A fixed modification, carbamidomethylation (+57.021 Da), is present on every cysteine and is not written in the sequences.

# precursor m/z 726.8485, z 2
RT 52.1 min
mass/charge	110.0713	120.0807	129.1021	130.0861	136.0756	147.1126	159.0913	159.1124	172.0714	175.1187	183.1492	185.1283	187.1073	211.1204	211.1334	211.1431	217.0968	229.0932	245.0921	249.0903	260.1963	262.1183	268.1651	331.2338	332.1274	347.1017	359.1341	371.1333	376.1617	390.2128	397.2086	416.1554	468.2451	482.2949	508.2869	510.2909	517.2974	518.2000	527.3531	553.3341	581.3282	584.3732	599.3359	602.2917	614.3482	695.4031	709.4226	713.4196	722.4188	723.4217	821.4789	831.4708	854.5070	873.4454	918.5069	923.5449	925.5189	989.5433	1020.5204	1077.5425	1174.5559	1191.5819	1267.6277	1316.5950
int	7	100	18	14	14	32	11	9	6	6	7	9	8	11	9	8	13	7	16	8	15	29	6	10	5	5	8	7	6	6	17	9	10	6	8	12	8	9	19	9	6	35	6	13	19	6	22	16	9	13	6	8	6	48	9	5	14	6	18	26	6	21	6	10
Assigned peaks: [(147.1126, "y1"), (260.1963, "y2"), (527.3531, "y5"), (584.3732, "y6"), (713.4196, "y7"), (873.4454, "y8"), (1020.5204, "y9"), (1077.5425, "y10"), (1191.5819, "y11"), (262.1183, "b2"), (376.1617, "b3"), (129.1021, "y1-H2O"), (130.0861, "y1-NH3"), (695.4031, "y7-H2O"), (1174.5559, "y11-NH3"), (245.0921, "b2-NH3"), (359.1341, "b3-NH3"), (416.1554, "b4-NH3"), (172.0714, "NG internal"), (229.0932, "NN internal"), (268.1651, "PGL internal"), (347.1017, "CEG internal"), (120.0807, "F immonium")]
Possible identities:
1. FNNGFCEGPGLLK, secure
Theoretical neutral mass: 1451.6867 Da
Mass error: -2.9 ppm
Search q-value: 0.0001
From protein: MORN repeat-containing protein 4-like (LOC116289962, A0A6P8HCG5)

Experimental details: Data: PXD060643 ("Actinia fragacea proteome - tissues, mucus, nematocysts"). Origin (species): Actinia fragacea. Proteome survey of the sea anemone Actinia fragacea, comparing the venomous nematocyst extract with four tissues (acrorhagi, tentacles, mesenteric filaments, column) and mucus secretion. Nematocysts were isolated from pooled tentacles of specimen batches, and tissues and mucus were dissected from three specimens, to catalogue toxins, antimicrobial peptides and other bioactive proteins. Recorded for this sample: material: nematocysts; extract: SDT buffer protein extract, trypsin digest. Protease: trypsin. Mass spectrometer: Q Exactive HF.